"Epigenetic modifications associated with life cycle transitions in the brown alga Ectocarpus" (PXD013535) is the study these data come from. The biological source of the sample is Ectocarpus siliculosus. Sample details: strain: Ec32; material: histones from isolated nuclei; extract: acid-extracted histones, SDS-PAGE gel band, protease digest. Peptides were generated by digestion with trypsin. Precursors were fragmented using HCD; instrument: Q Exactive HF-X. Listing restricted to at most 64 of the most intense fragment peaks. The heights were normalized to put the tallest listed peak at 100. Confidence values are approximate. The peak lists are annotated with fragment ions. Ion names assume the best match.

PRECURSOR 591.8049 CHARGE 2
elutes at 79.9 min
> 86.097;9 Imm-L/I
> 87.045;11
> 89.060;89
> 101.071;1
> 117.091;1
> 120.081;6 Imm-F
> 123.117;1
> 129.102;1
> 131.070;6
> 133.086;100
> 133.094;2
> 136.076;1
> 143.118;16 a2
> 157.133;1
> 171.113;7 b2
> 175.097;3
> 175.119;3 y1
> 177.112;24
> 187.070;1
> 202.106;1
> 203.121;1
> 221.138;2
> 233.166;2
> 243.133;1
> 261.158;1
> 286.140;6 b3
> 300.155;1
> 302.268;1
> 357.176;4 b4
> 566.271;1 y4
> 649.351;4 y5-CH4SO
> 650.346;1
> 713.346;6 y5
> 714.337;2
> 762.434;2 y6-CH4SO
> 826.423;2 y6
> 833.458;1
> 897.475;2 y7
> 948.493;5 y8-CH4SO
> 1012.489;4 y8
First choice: AVDAIFM[+15.9949]MLR
Confidence in the match: 55%
Lower-ranked matches: AVDAIFMM[+15.9949]LR 45%
Protein match: Obg-like ATPase 1 (OLA1, D8LSE9) | Species: Ectocarpus siliculosus